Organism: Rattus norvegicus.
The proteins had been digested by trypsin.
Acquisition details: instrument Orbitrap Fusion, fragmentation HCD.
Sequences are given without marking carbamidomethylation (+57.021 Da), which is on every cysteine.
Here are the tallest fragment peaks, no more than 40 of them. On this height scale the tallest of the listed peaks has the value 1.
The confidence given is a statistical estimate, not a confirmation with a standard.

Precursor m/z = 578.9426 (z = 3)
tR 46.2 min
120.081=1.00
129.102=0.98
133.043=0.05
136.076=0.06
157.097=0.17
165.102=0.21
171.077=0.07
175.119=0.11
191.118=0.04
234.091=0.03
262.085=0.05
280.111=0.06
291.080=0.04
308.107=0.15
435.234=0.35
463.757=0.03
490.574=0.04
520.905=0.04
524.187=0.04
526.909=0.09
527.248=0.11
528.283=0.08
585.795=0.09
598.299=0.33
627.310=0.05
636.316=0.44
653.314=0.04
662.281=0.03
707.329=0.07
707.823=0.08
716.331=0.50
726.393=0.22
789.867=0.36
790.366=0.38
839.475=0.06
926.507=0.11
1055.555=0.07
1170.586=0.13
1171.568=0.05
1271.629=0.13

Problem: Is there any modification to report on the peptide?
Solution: Negative.

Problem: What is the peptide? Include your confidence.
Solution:
#1 GVFCTDESIKYPYR: 0.99

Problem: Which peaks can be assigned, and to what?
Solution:
m/z 175.119: y1
m/z 435.234: y3
m/z 598.299: y4
m/z 726.393: y5
m/z 839.475: y6
m/z 926.507: y7
m/z 463.757: y7^2
m/z 1055.555: y8
m/z 528.283: y8^2
m/z 1170.586: y9
m/z 585.795: y9^2
m/z 1271.629: y10
m/z 636.316: y10^2
m/z 716.331: y11^2
m/z 789.867: y12^2
m/z 526.909: y12^3
m/z 157.097: b2
m/z 627.310: y10-H2O^2
m/z 707.329: y11-H2O^2
m/z 707.823: y11-NH3^2
m/z 129.102: a2
m/z 234.091: internal CT-CO
m/z 262.085: internal CT
m/z 280.111: internal FC-CO
m/z 308.107: internal FC
m/z 120.081: imm. F
m/z 133.043: imm. C(cam)
m/z 136.076: imm. Y
m/z 527.248: y12^3 iso1
m/z 790.366: y12^2 iso1